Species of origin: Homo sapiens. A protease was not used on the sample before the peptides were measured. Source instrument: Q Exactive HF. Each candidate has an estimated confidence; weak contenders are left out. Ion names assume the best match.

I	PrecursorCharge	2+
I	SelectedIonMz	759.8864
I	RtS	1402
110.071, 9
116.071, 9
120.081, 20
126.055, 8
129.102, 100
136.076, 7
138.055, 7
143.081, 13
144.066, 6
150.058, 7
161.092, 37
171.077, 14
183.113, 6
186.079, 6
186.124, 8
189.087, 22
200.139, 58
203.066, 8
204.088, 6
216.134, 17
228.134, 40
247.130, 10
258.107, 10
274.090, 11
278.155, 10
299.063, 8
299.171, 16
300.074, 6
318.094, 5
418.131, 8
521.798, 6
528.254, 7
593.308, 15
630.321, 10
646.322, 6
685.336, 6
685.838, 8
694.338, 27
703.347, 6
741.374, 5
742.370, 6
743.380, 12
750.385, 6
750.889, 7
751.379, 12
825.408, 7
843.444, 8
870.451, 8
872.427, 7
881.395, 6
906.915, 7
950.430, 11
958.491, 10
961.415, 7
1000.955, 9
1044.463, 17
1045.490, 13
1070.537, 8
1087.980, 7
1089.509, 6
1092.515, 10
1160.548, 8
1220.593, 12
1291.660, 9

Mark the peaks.
  200.139 a2
  228.134 b2
  247.130 y2
  299.171 b3
  318.094 internal DSD
  593.308 b11^2+
  646.322 y12^2+
  685.336 b13-H2O^2+
  685.838 b13-H2O^2+ isotope
  694.338 b13^2+
  750.889 prec-H2O^2+
  751.379 prec-NH3^2+
  1092.515 y10
  1220.593 y11

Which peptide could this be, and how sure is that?
1. NLAKGKEESLDSDL, 0.99

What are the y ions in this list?
y2, y10, y11 and y12.

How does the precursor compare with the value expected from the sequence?
The theoretical m/z is 759.8859, which gives an error of +0.6 ppm.

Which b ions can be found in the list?
b2, b3, b11 and b13.

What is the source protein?
Platelet basic protein (PPBP, P02775), residues 44 to 57.